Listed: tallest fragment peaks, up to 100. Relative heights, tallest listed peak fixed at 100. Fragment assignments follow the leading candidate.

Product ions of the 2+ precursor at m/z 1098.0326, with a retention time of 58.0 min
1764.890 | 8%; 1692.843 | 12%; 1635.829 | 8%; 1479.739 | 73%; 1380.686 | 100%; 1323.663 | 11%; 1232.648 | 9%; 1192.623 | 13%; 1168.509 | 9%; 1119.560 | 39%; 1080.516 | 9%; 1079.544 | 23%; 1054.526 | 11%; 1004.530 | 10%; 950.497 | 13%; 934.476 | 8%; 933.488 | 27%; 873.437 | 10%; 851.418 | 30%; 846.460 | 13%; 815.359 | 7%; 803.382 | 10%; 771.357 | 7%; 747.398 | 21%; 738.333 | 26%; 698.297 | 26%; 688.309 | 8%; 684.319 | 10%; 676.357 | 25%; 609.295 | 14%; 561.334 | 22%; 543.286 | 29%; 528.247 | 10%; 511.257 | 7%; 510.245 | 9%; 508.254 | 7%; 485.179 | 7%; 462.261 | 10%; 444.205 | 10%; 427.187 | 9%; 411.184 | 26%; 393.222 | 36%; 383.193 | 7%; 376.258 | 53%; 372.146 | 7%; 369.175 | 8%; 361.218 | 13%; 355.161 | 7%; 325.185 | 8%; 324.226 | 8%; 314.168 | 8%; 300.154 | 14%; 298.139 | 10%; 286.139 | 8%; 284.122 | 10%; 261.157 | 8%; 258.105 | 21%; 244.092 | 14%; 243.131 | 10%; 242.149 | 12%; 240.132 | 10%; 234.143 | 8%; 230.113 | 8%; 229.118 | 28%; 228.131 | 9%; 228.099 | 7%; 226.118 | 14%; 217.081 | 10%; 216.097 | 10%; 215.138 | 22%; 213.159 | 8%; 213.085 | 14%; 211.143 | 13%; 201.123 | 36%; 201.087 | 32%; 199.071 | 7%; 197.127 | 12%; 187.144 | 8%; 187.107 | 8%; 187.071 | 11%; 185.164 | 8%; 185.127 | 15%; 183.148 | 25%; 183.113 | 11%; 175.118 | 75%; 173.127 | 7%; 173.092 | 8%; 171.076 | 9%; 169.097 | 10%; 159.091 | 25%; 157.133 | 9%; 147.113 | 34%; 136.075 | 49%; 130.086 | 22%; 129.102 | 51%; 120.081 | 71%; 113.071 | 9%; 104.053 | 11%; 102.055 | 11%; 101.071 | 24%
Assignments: 175.12 = y(1), 393.22 = y(3), 508.25 = y(4), 609.30 = y(5), 738.33 = y(6), 851.42 = y(7), 950.50 = y(8), 1079.54 = y(9), 1192.62 = y(10), 1323.66 = y(11), 1380.69 = y(12), 1479.74 = y(13), 1635.83 = y(15), 1692.84 = y(16), 815.36 = b(10), 873.44 = y(17)-H2O^2+, 485.18 = b(6)-H2O, 698.30 = b(9)-H2O, 244.09 = int GGE, 258.11 = int GEA, 102.06 = immonium E, 104.05 = immonium M, 120.08 = immonium F
Peptide: GMGGEAGGVVGMLEVIETDFAR
Probability correct: 0.90
Precursor error: +4.9 ppm
Share of listed intensity explained: 35%
Cleavages seen: 14 of 21
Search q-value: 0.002
Observed mass: 2194.051 Da
Stretches of unproven order: G1-A6, G8-V9, F20-A21

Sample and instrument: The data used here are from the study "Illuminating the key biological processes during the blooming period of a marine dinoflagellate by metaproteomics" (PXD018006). The sample material stems from Prorocentrum donghaiense. Metaproteomic comparison of field-collected cells of the bloom-forming marine dinoflagellate Prorocentrum donghaiense at non-bloom, mid-bloom and late-bloom stages, asking how high biomass growth is sustained under low CO2 and inorganic nutrients. The deposited runs appear to be high-pH fractions of peptide samples. Sample details: material: cells (field phytoplankton); setting: coastal sea, dinoflagellate bloom area; extract: tryptic peptides, high-pH reversed-phase fraction. The proteins underwent trypsin digestion. The instrument was Q Exactive HF, and the fragmentation method was HCD.